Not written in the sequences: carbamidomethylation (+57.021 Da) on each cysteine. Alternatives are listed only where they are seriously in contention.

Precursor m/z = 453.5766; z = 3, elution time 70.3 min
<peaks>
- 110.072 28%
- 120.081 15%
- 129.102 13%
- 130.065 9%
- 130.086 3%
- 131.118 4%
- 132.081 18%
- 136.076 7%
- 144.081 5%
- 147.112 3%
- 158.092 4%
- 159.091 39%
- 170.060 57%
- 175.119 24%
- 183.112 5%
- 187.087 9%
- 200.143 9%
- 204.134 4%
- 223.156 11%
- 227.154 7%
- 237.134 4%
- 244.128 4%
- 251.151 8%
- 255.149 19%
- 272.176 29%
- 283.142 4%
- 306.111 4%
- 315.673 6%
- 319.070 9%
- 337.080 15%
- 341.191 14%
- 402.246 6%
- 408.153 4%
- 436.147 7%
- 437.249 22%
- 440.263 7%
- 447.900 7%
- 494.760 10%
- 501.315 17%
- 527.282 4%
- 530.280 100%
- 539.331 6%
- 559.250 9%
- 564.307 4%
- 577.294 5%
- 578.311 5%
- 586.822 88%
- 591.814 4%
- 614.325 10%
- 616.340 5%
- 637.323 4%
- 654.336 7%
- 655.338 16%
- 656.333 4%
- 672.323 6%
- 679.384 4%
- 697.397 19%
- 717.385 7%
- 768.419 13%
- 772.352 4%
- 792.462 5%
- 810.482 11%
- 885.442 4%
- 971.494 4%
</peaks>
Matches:
- WIADRTDVNIR [almost certain, 99%]
PTMs: none; Elemental formula: C59H95N19O18; Share of listed intensity explained: 45%; Cleavages seen: 9 of 10; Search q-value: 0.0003; Residues the ladder does not order: N9-I10
Marked peaks: 530.280 (y9²⁺) | 586.822 (y10²⁺) | 159.091 (Imm-W) | 272.176 (a2) | 175.119 (y1) | 437.249 (y7²⁺) | 501.315 (y4) | 494.760 (y8²⁺) | 717.385 (y6) | 447.900 (parent-NH3³⁺) | 402.246 (y3) | 578.311 (y10-NH3²⁺) | 616.340 (y5) | 971.494 (y8-NH3) | 158.092 (y1-NH3)

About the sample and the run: The biological material was derived from Mus musculus. The sample: genotype: wild type; material: intestine; extract: integral membrane fraction (carbonate-extracted); time: adult. Digestion of the proteins employed trypsin.